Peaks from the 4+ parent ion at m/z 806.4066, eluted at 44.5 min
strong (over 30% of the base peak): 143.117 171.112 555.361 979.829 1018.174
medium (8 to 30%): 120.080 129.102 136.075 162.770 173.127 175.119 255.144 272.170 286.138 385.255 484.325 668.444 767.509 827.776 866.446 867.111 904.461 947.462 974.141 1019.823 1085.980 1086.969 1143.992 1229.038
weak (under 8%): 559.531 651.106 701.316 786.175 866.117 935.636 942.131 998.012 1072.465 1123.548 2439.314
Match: AVDPEDDFQREMSFYRQAQAAVLAVLPR - 90%
Modifications: none
Chemical formula: C142H220N40O44S
Error: +1.4 ppm
Share of listed intensity explained: 74%
Bonds covered: 13 of 27
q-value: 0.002
Species: Homo sapiens
Observed mass: 3221.597 Da
Annotated peaks:
120.080  imm. F
136.075  imm. Y
143.117  a2
171.112  b2
175.119  y1
255.144  y2-NH3
272.170  y2
286.138  b3
385.255  y3
484.325  y4
555.361  y5
668.444  y6
767.509  y7
827.776  y21(3+)
866.117  y22(3+)
866.446  y22(3+) M+1
904.461  y23(3+)
947.462  y24(3+)
979.829  y25(3+)
1018.174  y26(3+)

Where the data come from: Organism of origin: Homo sapiens. Cleaved with trypsin. The fragmentation method was HCD, and the measurements were made on Orbitrap Exploris 240.